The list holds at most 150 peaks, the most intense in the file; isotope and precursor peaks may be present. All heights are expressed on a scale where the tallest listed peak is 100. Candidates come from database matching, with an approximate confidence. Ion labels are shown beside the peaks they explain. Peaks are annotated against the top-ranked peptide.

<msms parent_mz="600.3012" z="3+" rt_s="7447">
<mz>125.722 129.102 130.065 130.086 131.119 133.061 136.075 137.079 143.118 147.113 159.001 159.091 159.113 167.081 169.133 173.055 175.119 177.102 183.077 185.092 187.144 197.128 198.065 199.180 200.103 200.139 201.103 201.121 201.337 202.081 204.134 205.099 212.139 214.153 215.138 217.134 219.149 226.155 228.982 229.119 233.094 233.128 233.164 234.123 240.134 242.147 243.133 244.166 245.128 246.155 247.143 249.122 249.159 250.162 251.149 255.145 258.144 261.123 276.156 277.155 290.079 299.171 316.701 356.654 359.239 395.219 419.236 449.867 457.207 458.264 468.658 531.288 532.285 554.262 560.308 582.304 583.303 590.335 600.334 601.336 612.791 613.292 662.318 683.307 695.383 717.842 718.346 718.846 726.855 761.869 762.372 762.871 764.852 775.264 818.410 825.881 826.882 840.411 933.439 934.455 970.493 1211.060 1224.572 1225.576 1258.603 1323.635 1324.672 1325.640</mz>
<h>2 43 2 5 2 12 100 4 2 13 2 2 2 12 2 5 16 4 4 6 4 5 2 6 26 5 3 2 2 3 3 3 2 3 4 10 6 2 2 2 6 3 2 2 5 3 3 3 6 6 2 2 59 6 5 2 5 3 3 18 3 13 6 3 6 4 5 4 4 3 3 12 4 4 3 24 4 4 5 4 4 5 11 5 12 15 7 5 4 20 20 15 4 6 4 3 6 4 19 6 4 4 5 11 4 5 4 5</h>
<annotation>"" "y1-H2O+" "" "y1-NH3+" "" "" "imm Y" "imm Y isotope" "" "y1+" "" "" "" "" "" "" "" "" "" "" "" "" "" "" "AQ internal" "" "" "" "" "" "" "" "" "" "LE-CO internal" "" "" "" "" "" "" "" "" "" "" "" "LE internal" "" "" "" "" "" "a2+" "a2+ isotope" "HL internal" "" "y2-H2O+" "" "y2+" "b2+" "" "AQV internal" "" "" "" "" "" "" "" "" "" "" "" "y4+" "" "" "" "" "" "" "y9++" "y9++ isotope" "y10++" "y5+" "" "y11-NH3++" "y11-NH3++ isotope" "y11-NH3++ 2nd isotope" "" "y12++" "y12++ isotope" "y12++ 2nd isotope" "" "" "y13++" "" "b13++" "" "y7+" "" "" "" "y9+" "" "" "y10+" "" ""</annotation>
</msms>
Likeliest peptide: YLAQVYQHLEMFEK (99%)
Chemical formula: C84H123N19O23S
Monoisotopic mass: 1797.8760 Da
Precursor error: +3.2 ppm
Matched intensity: 56%
Bond coverage: 9 of 13
Order not shown by the fragments: A3-Q4, Y6-Q7, H8-L9, M11-F12

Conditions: The sample material stems from Homo sapiens. The sample: strain: K562; treatment: none (nuclear proteome); extract: nuclear extract, FASP digest; method: label-free, SAX fractionation; fraction: SAX pH 4. Ion dissociation was performed by HCD.